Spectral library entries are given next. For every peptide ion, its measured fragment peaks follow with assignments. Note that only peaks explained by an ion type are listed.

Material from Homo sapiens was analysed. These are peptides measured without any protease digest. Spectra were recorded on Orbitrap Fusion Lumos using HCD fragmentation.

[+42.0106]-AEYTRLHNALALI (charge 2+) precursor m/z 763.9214
110.071	1	immonium H
136.076	4	immonium Y
157.133	2	internal AL-CO
185.128	3	internal AL
245.186	5	y2
299.172	2	internal NAL
370.209	2	internal NALA
457.229	7	b7²⁺
514.251	48	b8²⁺
540.767	1	b9-H2O²⁺
541.263	2	b9-NH3²⁺
549.770	100	b9²⁺
597.307	3	b10-H2O²⁺
597.804	3	b10-NH3²⁺
606.312	45	b10²⁺
632.826	2	b11-H2O²⁺
633.318	4	b11-NH3²⁺
641.831	50	b11²⁺
663.311	4	b5
698.375	4	b12²⁺
776.395	5	b6
913.452	11	b7
1027.492	4	b8
1070.540	2	a9
1098.534	5	b9
1183.625	2	a10
1211.613	4	b10
1254.653	3	a11
1282.654	8	b11
How sure: near certain, 99%

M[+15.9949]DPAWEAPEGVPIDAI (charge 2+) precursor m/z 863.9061
132.102	7	y1
159.076	7	internal EG-CO
159.091	7	immonium W
183.149	37	internal PI-CO
187.072	13	internal EG
203.139	6	y2
211.144	26	internal PI
229.118	6	internal ID
263.069	7	b2
284.124	14	internal DPA
300.155	6	y3-H2O
318.166	6	y3
326.171	72	internal PID
355.177	6	internal PAW
383.192	13	internal PEGV
387.167	8	internal AWE
397.208	46	internal PIDA
431.158	18	b4
484.218	17	internal PAWE
510.291	9	y5-H2O
528.303	100	y5
555.255	17	internal PAWEA
589.246	8	a5
617.238	19	b5
746.282	29	b6
753.319	12	b7-CH4SO
817.318	54	b7
910.487	16	y9
1100.436	7	b10
1101.440	8	b10 13C
1181.495	7	b11-H2O
1199.504	32	b11
How sure: near certain, 99%

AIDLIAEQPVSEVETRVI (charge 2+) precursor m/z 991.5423
157.133	8	a2
185.128	8	b2
226.119	19	internal QP
229.118	8	internal ID
300.155	56	b3
342.202	11	internal IDL
385.244	14	a4
413.239	41	b4
488.320	8	y4
526.323	9	b5
597.363	8	b6
617.362	9	y5
716.427	11	y6
932.506	14	y8
1128.626	100	y10
1239.660	12	y11-NH3
1256.681	27	y11
1385.724	26	y12
1456.764	50	y13
1569.850	8	y14
How sure: near certain, 99%

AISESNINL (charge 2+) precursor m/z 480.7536
132.102	25	y1
157.134	100	a2
185.128	28	b2
202.082	9	internal SN
217.082	16	internal SE
228.134	14	y2-H2O
229.118	17	y2-NH3
246.145	16	y2
315.167	7	internal SNI
383.192	7	b4-H2O
418.157	18	internal SESN
584.267	15	b6-H2O
585.252	7	b6-NH3
602.279	13	b6
715.362	9	b7
How sure: near certain, 98%